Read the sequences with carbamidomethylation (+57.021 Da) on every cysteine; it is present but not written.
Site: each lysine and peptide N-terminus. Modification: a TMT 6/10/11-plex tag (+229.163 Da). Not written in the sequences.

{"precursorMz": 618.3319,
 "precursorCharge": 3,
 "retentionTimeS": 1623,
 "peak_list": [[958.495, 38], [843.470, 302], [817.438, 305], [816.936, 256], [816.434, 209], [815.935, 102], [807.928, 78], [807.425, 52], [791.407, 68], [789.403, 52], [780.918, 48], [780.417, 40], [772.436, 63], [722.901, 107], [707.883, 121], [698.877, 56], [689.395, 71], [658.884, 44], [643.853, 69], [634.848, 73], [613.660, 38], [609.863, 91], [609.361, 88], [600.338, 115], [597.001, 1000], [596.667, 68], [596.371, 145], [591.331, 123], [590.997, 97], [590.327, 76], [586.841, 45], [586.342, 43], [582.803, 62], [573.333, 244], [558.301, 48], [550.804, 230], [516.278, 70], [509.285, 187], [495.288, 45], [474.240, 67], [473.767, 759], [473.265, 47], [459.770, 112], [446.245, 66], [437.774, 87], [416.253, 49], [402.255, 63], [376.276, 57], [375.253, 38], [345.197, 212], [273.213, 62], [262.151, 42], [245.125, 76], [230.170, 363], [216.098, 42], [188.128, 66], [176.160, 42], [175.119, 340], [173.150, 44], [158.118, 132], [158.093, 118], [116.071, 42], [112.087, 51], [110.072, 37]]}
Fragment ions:
175.12  y1
262.15  y2
590.33  y5
689.40  y6
345.20  b1
474.24  b2
416.25  b3++
473.77  b4++
509.29  b5++
582.80  b6++
158.09  y1-NH3
245.13  y2-NH3
772.44  y7-CH4SO
843.47  y8-CH4SO
958.50  y9-CH4SO
446.25  a2
597.00  parent-CH4SO+++
112.09  imm R-NH3
230.17  tag ion
What it could be: {"DEKDAM[Oxidation]VSQLSR": "99%"}
Theoretical neutral mass: 1851.9766 Da; Intensity explained: 49%; Cleavages seen: 9 of 11; Protein: Myosin-4 (Myh4, Q5SX39); Measured neutral mass: 1851.974 Da; Cleavage: one end was not made by the enzyme; Stretches of unproven order: S8-L10

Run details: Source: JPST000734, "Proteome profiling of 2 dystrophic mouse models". The sample derives from Mus musculus. Recorded for this sample: strain: C57BL/6 background; material: tibialis anterior muscle; health: mixed: healthy and Duchenne muscular dystrophy models; time: 16 weeks of age; multiplexed genotypes: wild type, mdx, mdx52 (3 mice each); fraction: IEF fraction 46. Protease for the digest: trypsin. Which instrument and fragmentation? Q Exactive and HCD.